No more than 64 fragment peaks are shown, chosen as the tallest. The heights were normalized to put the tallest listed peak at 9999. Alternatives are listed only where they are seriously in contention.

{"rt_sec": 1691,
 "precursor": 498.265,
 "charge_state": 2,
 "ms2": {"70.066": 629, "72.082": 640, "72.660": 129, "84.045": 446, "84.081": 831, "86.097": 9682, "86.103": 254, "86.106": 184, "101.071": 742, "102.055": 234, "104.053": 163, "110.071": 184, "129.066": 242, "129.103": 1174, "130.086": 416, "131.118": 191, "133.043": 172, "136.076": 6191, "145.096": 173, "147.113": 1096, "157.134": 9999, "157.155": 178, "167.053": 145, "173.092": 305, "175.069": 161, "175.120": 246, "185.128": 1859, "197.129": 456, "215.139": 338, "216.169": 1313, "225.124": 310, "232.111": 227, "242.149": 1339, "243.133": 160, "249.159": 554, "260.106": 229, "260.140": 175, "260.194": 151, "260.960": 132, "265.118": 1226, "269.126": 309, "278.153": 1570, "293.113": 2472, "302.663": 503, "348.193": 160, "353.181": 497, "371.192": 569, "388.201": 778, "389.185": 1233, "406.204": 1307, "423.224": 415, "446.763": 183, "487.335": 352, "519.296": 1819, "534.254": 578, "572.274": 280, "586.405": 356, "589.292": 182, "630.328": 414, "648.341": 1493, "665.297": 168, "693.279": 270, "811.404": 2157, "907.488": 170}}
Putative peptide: ALYELQMK, 99%
Modifications: none
Elemental formula: C45H74N10O13S
Theoretical neutral mass: 994.5158 Da
Intensity explained: 84%
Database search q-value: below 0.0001
Species: Echinococcus multilocularis
Measured neutral mass: 994.515 Da
Residues whose order the peaks leave open: A1-L2, L5-Q6
Peak identities: 157.134 a(2) | 86.097 imm L/I | 136.076 imm Y | 293.113 internal-YE | 811.404 y(6) | 185.128 b(2) | 519.296 y(4) | 278.153 y(2) | 648.341 y(5) | 242.149 internal-LQ | 406.204 y(6)(2+) | 389.185 y(3)-17 | 265.118 internal-YE-28 | 129.103 y(1)-18 | 147.113 y(1) | 84.081 imm K-17 | 388.201 y(3)-18 | 101.071 imm Q | 534.254 internal-YELQ | 371.192 internal-ELQ | 353.181 internal-ELQ-18 | 84.045 imm E-18 | 130.086 y(1)-17 | 630.328 y(5)-18 | 215.139 internal-EL-28 | 225.124 internal-EL-18 | 102.055 imm E | 260.106 internal-QM | 232.111 internal-QM-28 | 104.053 imm M | 243.133 internal-EL | 348.193 b(3)

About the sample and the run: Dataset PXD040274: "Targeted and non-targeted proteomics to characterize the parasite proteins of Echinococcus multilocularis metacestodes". Sampled organism(s): Echinococcus multilocularis. The study characterises the proteome of in vitro grown Echinococcus multilocularis metacestodes, comparing vesicle tissue, vesicle fluid and conditioned culture medium, plus vesicle fluid from infected mice, and uses targeted proteomics to follow uptake of HA-tagged antigen B subunits. Protease for the digest: trypsin. Fragmented using HCD.